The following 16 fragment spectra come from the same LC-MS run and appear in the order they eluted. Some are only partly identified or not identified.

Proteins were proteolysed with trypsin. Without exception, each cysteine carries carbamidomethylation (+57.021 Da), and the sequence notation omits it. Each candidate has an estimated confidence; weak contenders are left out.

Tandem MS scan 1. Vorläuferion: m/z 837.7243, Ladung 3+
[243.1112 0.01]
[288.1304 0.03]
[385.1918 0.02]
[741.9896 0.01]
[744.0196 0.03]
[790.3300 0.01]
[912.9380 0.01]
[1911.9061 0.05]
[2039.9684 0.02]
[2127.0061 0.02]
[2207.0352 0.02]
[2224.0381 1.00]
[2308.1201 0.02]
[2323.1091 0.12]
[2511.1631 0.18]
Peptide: GMVPSGASTGEYEAVELRDGDKSR (90%)
Calculated monoisotopic mass: 2510.1707 Da; Backbone bonds with an ion: 6 of 23; Residues whose order the peaks leave open: G1-M2, G6-A7, T9-R24
Marked peaks:
ion	m/z
b4	385.1918
y16++	912.9380
y17	1911.9061
y19	2039.9684
y20	2127.0061
y21-NH3	2207.0352
y21	2224.0381
y22	2323.1091

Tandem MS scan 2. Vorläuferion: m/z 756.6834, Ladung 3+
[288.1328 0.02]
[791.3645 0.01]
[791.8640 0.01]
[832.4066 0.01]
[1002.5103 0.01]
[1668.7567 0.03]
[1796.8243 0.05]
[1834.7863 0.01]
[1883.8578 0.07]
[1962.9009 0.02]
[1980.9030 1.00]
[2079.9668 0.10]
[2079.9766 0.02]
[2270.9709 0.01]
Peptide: GMVPSGASTGEYEAVELRDGDK (90%)
Calculated monoisotopic mass: 2267.0376 Da; Backbone bonds with an ion: 8 of 21; Residues whose order the peaks leave open: G1-M2, G6-A7, T9-E13, A14-V15, E16-K22
Marked peaks:
ion	m/z
b3	288.1328
y14++	791.3645
y14++ 13C	791.8640
y7	832.4066
y9	1002.5103
y15	1668.7567
y17	1796.8243
y18	1883.8578
y19-H2O	1962.9009
y19	1980.9030
y20	2079.9766

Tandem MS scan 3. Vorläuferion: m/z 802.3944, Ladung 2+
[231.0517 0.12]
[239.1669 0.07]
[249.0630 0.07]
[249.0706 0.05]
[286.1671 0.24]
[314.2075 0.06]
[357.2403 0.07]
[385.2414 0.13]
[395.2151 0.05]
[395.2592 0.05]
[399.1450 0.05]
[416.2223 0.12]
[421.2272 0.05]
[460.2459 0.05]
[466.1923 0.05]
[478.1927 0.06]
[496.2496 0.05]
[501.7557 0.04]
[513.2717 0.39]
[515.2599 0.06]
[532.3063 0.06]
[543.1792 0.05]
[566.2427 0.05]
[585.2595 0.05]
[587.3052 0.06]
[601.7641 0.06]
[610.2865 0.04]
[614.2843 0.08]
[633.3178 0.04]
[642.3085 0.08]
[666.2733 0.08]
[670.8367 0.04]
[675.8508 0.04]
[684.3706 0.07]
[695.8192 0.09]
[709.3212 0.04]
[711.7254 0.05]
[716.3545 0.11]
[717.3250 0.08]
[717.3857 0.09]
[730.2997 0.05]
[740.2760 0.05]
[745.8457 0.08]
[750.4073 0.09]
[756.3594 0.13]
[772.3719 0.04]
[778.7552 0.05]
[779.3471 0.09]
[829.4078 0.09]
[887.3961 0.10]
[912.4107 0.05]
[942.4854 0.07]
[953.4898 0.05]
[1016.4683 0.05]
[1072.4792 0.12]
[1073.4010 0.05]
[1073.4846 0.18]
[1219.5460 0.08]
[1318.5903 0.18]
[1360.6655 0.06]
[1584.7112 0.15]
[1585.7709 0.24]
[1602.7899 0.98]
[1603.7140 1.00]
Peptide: TALVFGQMNEPPGSR (99%)
Calculated monoisotopic mass: 1602.7824 Da; Backbone bonds with an ion: 9 of 14; Residues whose order the peaks leave open: T1-A2, G6-Q7, P12-R15
Marked peaks:
ion	m/z
b4	385.2414
y4	416.2223
y5-NH3	496.2496
y5	513.2717
b5	532.3063
y11-NH3++	601.7641
y11++	610.2865
y6	642.3085
y13++	716.3545
b7	717.3857
y7	756.3594
y8	887.3961
y10	1072.4792
b10-H2O	1073.4846
y11	1219.5460
y12	1318.5903

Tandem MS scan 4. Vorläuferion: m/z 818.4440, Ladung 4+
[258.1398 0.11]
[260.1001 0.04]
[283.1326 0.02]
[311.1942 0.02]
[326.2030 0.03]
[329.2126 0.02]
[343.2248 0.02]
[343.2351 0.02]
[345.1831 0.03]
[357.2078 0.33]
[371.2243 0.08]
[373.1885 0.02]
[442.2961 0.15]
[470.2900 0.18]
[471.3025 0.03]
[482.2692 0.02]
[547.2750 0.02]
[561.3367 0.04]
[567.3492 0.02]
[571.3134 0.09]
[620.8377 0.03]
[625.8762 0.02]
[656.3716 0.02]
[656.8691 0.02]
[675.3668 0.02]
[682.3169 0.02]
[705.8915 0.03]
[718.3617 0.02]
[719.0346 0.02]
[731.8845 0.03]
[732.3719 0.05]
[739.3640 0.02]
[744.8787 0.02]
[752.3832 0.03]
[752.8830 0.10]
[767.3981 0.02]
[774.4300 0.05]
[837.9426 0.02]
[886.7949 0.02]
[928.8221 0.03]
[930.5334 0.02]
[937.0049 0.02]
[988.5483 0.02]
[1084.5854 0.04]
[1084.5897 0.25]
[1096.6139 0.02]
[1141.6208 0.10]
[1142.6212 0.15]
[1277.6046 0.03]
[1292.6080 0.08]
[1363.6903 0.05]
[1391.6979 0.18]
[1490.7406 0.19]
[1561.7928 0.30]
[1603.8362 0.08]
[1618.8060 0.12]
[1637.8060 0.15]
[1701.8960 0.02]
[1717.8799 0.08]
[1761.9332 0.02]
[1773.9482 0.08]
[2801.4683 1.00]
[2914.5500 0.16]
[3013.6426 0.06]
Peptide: SGIVLPGQAQEKPQQAEVVAVGPGGVVDGKEVK (90%)
Calculated monoisotopic mass: 3269.7620 Da; Backbone bonds with an ion: 14 of 32; Residues whose order the peaks leave open: S1-I3, G7-E17, G25-V26, D28-K33
Marked peaks:
ion	m/z
b3	258.1398
b4	357.2078
b5	470.2900
int. KPQQ	482.2692
b6	567.3492
y12++	571.3134
y13++	620.8377
y14++	656.3716
y14++ 13C	656.8691
y6	675.3668
y15++	705.8915
y7	774.4300
y9	930.5334
y11	1084.5897
y12	1141.6208
b23++	1142.6212
b17	1761.9332
y28	2801.4683
y29	2914.5500
y30	3013.6426

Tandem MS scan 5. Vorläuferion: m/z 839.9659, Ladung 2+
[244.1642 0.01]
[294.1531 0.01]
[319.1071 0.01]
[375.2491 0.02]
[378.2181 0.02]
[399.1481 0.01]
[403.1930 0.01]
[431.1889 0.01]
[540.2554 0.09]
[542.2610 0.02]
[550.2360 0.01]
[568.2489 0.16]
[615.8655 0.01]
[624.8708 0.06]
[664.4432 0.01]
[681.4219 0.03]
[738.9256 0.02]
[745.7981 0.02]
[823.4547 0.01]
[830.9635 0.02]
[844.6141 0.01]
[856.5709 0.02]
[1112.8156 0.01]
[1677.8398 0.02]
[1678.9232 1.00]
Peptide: MADLHPSAVVIVATVR (90%)
Calculated monoisotopic mass: 1677.9236 Da; Backbone bonds with an ion: 5 of 15; Residues whose order the peaks leave open: M1-A2, P6-A8, V9-R16
Marked peaks:
ion	m/z
b8-H2O++	403.1930
b4	431.1889
a5	540.2554
b5-H2O	550.2360
b5	568.2489
y12-H2O++	615.8655
y12++	624.8708
y13++	681.4219
y14++	738.9256
precursor-H2O++	830.9635
y8	856.5709
precursor	1678.9232

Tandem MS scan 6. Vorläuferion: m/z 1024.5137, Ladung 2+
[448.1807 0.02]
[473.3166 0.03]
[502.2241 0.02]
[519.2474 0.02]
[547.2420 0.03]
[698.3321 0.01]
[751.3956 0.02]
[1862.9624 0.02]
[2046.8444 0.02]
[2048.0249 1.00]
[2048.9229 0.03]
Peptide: ADFNVPLDGTTITDDGRIK (60%) or none of these (40%)
Marked peaks:
ion	m/z
b4	448.1807
y4	473.3166
b5	547.2420
y14++	751.3956
precursor	2048.0249

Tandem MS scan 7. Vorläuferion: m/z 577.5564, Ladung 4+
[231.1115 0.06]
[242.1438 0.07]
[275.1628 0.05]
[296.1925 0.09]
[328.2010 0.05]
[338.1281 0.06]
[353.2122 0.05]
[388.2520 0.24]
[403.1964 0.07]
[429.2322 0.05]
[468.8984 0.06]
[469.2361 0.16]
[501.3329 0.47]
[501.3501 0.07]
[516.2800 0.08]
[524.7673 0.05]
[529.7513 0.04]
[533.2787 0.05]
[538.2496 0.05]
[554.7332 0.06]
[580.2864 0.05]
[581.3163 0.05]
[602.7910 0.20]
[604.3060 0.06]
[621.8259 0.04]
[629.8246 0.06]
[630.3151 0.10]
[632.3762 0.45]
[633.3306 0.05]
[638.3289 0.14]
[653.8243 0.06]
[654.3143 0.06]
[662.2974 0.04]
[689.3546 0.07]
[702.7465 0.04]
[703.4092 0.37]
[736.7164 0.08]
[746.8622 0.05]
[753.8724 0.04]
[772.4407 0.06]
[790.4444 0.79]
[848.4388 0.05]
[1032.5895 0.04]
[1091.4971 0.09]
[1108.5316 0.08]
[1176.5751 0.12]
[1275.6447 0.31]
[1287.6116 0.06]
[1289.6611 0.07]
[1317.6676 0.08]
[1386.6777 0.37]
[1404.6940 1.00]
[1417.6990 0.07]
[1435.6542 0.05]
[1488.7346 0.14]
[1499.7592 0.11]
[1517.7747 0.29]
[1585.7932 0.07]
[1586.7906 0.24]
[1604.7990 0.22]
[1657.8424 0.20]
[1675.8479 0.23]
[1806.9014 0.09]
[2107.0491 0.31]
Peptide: VTIDDKKYSPQEISAMILQK (90%)
Calculated monoisotopic mass: 2306.2192 Da; Backbone bonds with an ion: 9 of 19; Residues whose order the peaks leave open: T2-D4, D5-Q11, L18-K20
Marked peaks:
ion	m/z
b3-H2O	296.1925
y3	388.2520
int. ISAM	403.1964
b4	429.2322
b12+++	468.8984
y4	501.3329
b11-NH3++	629.8246
y5	632.3762
b11++	638.3289
y6	703.4092
y19+++	736.7164
y7-H2O	772.4407
y7	790.4444
y9	1032.5895
b11	1275.6447
b12-H2O	1386.6777
b12	1404.6940
b13-H2O	1499.7592
b13	1517.7747
b14-H2O	1586.7906
b14	1604.7990
b15-H2O	1657.8424
b15	1675.8479
b16	1806.9014

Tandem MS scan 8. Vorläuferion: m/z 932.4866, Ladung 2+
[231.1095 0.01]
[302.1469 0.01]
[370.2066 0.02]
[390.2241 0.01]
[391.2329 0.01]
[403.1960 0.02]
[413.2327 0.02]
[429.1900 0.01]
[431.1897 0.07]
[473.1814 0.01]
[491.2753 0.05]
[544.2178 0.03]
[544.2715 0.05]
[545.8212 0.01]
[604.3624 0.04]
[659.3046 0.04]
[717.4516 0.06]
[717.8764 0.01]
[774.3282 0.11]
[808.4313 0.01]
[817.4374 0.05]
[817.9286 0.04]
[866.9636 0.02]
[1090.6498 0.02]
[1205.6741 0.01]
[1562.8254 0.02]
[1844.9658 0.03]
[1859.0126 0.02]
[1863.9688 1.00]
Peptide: MEAVLDDPYILITDKK (99%)
Calculated monoisotopic mass: 1862.9700 Da; Backbone bonds with an ion: 9 of 15; Residues whose order the peaks leave open: E2-V4, P8-I10, D14-K16
Marked peaks:
ion	m/z
y3	390.2241
a4	403.1960
b4	431.1897
y4	491.2753
b5	544.2715
y9++	545.8212
y5	604.3624
b6	659.3046
y6	717.4516
b7	774.3282
y15++	866.9636
y9	1090.6498
y10	1205.6741
precursor	1863.9688

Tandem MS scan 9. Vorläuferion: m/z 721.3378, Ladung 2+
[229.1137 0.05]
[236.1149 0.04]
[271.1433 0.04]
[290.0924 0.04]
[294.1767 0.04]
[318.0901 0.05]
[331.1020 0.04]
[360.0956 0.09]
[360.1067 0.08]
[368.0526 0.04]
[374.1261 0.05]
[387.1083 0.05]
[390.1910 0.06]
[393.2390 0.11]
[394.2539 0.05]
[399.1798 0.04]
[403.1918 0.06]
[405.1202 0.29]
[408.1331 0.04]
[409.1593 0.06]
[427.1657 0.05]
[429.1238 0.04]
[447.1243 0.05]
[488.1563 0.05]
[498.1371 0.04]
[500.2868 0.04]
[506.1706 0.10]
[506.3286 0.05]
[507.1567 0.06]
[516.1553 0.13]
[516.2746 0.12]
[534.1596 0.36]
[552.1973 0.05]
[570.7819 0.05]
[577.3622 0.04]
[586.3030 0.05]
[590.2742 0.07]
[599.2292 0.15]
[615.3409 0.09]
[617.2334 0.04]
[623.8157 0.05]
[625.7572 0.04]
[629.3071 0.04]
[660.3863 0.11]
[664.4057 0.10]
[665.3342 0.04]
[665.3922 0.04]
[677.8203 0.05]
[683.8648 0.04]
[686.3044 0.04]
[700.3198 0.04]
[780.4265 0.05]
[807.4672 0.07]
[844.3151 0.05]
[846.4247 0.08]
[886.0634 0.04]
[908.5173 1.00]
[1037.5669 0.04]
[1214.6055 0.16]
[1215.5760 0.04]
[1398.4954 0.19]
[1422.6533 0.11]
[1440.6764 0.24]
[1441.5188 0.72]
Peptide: unidentified

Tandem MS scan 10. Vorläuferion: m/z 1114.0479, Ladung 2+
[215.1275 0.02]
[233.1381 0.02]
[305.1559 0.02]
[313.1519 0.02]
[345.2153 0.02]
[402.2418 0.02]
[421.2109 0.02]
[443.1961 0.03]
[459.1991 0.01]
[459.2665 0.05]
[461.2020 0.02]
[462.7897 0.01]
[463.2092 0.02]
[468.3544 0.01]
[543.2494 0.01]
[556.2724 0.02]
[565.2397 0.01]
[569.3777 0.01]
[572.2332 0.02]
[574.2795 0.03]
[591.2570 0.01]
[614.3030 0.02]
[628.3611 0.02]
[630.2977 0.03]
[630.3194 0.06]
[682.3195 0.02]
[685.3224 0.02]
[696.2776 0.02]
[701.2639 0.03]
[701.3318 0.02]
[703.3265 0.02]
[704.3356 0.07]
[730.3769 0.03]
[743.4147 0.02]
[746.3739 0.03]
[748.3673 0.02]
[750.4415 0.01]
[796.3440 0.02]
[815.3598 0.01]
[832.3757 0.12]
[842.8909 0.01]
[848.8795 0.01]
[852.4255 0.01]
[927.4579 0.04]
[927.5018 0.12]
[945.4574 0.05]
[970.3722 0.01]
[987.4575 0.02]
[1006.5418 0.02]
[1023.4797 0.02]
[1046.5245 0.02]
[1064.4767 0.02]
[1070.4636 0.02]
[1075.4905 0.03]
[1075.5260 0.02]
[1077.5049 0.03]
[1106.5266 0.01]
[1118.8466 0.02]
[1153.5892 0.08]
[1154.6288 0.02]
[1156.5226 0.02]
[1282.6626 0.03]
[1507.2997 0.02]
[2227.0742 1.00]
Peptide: ELSMIEEIEPEPSLGNGGLGR (99%)
Calculated monoisotopic mass: 2226.0838 Da; Backbone bonds with an ion: 11 of 20; Residues whose order the peaks leave open: E1-M4, P10-E11, P12-S13, G15-N16, G18-R21
Marked peaks:
ion	m/z
y4	402.2418
b4-H2O	443.1961
y5	459.2665
b4	461.2020
b5-H2O	556.2724
b5	574.2795
y7	630.3194
b6-H2O	685.3224
b6	703.3265
y8	743.4147
b7	832.3757
b8-H2O	927.4579
y10	927.5018
b8	945.4574
y12	1153.5892
y13	1282.6626
precursor	2227.0742

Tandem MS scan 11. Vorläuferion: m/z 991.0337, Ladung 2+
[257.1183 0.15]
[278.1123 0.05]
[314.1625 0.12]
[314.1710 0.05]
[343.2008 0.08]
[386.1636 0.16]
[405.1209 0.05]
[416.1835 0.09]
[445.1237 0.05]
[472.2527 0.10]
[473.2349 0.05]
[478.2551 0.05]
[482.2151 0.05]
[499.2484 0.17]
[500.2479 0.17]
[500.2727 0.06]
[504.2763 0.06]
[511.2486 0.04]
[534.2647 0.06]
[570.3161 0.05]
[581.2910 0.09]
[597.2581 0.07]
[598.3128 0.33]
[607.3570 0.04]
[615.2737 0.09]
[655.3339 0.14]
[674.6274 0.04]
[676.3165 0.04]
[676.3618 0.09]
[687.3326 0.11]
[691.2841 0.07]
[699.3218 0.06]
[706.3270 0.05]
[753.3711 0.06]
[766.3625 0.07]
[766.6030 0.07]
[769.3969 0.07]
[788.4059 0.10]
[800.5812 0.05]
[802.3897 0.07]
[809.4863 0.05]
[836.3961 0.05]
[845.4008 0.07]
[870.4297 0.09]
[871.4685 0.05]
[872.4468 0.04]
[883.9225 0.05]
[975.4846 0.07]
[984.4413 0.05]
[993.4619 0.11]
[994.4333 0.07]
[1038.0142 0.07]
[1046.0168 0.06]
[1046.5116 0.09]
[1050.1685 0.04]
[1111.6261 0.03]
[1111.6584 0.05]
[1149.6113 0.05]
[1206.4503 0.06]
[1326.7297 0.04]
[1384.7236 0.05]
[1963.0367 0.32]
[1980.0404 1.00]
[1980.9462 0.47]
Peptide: NAAELVGNTPLLEVGNLEK (90%)
Calculated monoisotopic mass: 1980.0528 Da; Backbone bonds with an ion: 7 of 18; Residues whose order the peaks leave open: N1-A3, N8-T9, P10-L12, E13-K19
Marked peaks:
ion	m/z
b3	257.1183
b4	386.1636
b5-NH3	482.2151
b5	499.2484
a6	570.3161
b6-NH3	581.2910
b6	598.3128
b7	655.3339
y7	788.4059
b9	870.4297
y10	1111.6261
y12	1326.7297

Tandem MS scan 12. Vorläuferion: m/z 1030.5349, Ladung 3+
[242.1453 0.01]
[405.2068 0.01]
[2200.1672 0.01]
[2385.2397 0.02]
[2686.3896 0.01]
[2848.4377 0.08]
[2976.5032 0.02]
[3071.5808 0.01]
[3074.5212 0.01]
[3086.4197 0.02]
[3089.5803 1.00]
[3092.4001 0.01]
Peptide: IQYGGSVNAGNAAELFAKPDIDGGLVGGASLK (60%) or none of these (40%)
Marked peaks:
ion	m/z
b2	242.1453
b3	405.2068
y23	2200.1672
y25	2385.2397
y30	2848.4377
y31	2976.5032
precursor	3089.5803

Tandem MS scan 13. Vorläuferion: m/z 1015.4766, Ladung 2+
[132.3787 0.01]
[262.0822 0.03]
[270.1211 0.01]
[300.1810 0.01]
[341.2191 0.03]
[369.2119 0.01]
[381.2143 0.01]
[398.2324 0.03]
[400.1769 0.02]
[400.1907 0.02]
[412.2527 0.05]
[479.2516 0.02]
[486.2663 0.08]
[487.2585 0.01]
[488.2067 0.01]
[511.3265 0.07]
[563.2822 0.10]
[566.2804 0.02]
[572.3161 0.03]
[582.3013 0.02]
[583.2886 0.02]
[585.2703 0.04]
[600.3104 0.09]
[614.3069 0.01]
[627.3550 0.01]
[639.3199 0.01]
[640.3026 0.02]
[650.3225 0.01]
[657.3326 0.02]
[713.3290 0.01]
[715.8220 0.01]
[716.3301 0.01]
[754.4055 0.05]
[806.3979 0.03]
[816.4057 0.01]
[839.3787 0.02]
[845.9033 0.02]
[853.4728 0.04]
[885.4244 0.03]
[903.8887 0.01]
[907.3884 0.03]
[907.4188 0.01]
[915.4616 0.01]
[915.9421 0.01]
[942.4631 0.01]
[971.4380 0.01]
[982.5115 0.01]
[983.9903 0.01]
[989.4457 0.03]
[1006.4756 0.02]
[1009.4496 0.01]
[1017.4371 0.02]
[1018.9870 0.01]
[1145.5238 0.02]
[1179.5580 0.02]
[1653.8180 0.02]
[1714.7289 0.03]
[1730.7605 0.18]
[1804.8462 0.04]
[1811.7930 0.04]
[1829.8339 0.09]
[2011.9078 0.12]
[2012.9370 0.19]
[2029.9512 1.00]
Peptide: TVVWNGPMGVFEMSNYAK (99%)
Calculated monoisotopic mass: 2028.9438 Da; Backbone bonds with an ion: 10 of 17; Residues whose order the peaks leave open: T1-V2, P7-M8, F11-E12, M13-N15, Y16-K18
Marked peaks:
ion	m/z
y3	381.2143
b4	486.2663
a5	572.3161
b5-H2O	582.3013
b5-NH3	583.2886
b5	600.3104
b6-H2O	639.3199
b6-NH3	640.3026
b6	657.3326
y6	713.3290
y13++	715.8220
y13++ 13C	716.3301
b8	885.4244
b9	942.4631
y8-H2O	971.4380
y8	989.4457
precursor-H2O++	1006.4756
y10	1145.5238
y15	1730.7605
y16-H2O	1811.7930
y16	1829.8339
precursor	2029.9512

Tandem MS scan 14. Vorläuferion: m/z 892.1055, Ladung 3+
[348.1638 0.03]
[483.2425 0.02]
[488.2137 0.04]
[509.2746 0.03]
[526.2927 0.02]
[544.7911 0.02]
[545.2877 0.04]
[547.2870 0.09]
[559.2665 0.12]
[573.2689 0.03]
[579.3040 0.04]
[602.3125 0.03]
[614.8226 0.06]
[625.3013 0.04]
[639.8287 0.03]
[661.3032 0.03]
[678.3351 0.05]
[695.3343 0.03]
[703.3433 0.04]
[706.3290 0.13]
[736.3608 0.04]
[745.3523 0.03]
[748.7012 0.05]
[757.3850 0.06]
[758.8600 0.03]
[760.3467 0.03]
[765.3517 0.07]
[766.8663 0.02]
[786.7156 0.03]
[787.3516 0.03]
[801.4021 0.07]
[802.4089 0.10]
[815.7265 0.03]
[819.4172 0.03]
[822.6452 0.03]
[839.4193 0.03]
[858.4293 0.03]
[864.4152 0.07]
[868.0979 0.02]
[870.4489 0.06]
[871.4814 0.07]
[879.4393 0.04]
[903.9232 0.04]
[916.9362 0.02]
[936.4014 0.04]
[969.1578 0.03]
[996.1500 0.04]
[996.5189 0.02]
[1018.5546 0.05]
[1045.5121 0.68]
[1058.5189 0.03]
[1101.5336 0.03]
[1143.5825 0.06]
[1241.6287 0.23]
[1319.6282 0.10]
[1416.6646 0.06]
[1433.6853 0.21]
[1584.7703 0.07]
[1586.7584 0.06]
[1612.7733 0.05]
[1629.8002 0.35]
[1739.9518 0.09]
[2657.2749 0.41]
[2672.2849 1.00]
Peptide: TMAKDPIIFACANPVPEIFPDEAK (90%)
Calculated monoisotopic mass: 2673.3182 Da; Backbone bonds with an ion: 10 of 23; Residues whose order the peaks leave open: M2-I7, I8-F9, C11-A12, P14-V15, P16-E17, P20-K24
Marked peaks:
ion	m/z
b9++	509.2746
b10++	544.7911
y5	559.2665
y12++	678.3351
y6	706.3290
b7	757.3850
y7-H2O	801.4021
y7-NH3	802.4089
y7	819.4172
y23+++	858.4293
y9	1045.5121
b19++	1058.5189
y11	1241.6287
b12	1319.6282
b13-NH3	1416.6646
b13	1433.6853
y14	1586.7584
b15-NH3	1612.7733
b15	1629.8002

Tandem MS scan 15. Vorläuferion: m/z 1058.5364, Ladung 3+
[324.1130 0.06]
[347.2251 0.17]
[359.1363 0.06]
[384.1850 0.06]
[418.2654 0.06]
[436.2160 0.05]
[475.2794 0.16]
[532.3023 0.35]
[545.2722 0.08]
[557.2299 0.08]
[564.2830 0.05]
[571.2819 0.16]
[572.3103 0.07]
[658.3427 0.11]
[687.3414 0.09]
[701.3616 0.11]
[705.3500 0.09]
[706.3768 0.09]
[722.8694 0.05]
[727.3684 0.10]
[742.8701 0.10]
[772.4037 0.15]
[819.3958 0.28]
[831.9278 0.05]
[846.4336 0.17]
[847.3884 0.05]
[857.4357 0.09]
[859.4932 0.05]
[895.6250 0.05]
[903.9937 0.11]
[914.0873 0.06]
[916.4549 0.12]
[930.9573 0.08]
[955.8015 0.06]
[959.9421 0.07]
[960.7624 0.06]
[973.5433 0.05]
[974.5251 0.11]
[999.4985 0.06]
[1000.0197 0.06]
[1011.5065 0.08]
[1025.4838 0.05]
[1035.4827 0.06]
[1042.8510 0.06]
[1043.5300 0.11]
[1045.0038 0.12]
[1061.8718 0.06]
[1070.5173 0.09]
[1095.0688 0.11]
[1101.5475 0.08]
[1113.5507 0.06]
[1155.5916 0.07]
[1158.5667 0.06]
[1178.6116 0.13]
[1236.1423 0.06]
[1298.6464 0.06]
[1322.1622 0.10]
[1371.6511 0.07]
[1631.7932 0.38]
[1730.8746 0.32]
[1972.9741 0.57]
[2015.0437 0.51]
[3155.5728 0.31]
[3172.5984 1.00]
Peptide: IQYGGSVNPATAPDLFVQNDIDGGLVGGASLK (90%)
Calculated monoisotopic mass: 3172.6041 Da; Backbone bonds with an ion: 15 of 31; Residues whose order the peaks leave open: I1-V7, A10-T11, P13-D14, L15-F16, D20-I21, D22-V26, S30-K32
Marked peaks:
ion	m/z
y3	347.2251
int. NPAT	384.1850
y4	418.2654
y5	475.2794
y6	532.3023
y14++	658.3427
b7-H2O	687.3414
b7	705.3500
b8	819.3958
b9	916.4549
y11	973.5433
y20-NH3++	999.4985
y21++	1043.5300
b11-H2O	1070.5173
y14-NH3	1298.6464
b14	1371.6511
b16	1631.7932
b17	1730.8746
b19	1972.9741
y20	2015.0437

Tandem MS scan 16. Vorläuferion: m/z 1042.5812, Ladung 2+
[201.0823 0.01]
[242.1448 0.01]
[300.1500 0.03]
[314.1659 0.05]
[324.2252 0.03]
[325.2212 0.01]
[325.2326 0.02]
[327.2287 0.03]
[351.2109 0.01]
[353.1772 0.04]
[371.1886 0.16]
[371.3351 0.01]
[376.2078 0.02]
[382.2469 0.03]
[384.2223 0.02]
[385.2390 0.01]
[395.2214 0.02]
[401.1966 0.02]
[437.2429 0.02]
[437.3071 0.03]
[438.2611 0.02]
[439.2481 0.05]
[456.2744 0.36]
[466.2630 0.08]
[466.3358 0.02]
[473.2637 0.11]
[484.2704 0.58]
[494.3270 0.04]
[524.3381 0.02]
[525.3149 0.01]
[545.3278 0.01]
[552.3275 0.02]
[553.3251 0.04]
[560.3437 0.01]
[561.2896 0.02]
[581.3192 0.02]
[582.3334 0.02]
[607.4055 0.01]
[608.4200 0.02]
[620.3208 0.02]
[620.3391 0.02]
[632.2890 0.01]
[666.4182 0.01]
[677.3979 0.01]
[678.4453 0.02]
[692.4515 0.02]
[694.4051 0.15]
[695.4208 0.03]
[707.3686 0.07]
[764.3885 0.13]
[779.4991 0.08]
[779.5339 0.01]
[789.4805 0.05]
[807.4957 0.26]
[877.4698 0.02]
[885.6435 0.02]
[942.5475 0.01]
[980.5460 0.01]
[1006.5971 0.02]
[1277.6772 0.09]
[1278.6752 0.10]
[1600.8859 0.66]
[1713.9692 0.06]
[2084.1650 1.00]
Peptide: EALGLPLLPTTTIGSFPQTK (99%)
Calculated monoisotopic mass: 2083.1565 Da; Backbone bonds with an ion: 12 of 19; Residues whose order the peaks leave open: E1-A2, P9-T12, P17-K20
Marked peaks:
ion	m/z
b2	201.0823
b3	314.1659
int. LPL	324.2252
b4-H2O	353.1772
b4	371.1886
int. LPLL	437.3071
b5-H2O	466.2630
y4	473.2637
b5	484.2704
b6	581.3192
y5	620.3391
a7	666.4182
b7	694.4051
y6	707.3686
y7	764.3885
a8	779.4991
b8-H2O	789.4805
b8	807.4957
y8	877.4698
y18++	942.5475
y12	1277.6772
y12 13C	1278.6752
y15	1600.8859
y16	1713.9692